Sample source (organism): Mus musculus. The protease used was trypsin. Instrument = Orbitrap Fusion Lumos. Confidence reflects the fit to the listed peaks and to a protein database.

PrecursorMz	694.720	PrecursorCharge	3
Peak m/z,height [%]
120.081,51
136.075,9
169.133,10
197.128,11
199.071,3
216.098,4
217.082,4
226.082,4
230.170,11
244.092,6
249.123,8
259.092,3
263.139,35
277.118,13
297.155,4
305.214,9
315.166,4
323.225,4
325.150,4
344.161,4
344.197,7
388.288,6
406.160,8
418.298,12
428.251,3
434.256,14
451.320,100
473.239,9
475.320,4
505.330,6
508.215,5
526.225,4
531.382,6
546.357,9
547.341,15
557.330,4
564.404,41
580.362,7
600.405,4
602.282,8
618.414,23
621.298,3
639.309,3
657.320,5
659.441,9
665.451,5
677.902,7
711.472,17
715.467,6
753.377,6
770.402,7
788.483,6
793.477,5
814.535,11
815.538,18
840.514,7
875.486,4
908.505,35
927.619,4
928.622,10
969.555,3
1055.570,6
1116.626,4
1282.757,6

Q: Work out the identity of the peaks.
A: 451.320 (y1 +K(+304.21)); 564.404 (y2 +L); 711.472 (y3 +F); 840.514 (y4 +E); 969.555 (y5 +E); 1116.626 (y6 +F); 244.092 (b2 +EN); 657.320 (b6); 770.402 (b7 +L); 226.082 (b2-H2O); 325.150 (b3-H2O); 526.225 (b5-H2O); 639.309 (b6-H2O); 753.377 (b7-NH3); 216.098 (a2); 315.166 (a3); 344.197 (internal PVF); 406.160 (internal FEE); 428.251 (internal NSLL); 473.239 (internal PVFE); 602.282 (internal PVFEE); 120.081 (Imm-F); 305.214 (whole tag)

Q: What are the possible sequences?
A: ENVNSLLPVFEEFLK(+304.21)
ID confidence: confident